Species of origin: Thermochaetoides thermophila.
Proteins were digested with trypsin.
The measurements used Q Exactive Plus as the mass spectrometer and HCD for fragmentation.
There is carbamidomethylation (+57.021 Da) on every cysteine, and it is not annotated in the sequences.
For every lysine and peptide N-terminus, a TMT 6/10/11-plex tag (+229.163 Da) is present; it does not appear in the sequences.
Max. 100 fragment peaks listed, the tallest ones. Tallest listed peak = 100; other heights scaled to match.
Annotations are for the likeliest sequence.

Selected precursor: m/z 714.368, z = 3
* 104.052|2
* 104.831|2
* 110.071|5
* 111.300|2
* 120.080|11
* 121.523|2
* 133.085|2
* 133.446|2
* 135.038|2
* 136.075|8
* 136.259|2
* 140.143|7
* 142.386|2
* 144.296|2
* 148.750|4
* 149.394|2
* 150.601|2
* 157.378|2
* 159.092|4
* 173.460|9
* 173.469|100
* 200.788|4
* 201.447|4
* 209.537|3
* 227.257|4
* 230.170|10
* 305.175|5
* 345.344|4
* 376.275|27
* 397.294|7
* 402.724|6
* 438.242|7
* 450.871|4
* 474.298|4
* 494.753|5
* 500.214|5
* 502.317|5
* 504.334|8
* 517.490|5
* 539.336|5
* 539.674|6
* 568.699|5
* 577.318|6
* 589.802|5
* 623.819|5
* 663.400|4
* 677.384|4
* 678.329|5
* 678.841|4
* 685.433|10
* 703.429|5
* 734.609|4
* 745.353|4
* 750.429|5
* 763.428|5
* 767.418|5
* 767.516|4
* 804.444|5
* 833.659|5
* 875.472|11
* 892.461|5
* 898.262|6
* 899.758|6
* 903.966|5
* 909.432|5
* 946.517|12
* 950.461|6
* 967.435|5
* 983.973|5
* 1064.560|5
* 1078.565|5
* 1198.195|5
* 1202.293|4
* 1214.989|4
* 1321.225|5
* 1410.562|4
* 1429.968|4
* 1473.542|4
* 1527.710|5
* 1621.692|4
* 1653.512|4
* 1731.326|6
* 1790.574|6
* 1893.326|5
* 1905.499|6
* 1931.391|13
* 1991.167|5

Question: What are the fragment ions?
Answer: 376.275 y1 | 504.334 y2 | 763.428 y4 | 1064.560 y7 | 577.318 b3 | 804.444 b5 | 875.472 b6 | 946.517 b7 | 104.052 imm. M | 120.080 imm. F | 230.170 cleaved tag

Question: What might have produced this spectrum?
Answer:
* FAELNAAMTAEMQQK: probable

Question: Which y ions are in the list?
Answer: y1, y2, y4 and y7.

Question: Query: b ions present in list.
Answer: b3, b5, b6 and b7.

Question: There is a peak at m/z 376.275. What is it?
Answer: For m/z 376.275, the assignment is y1: the last residue (K), charge 1+.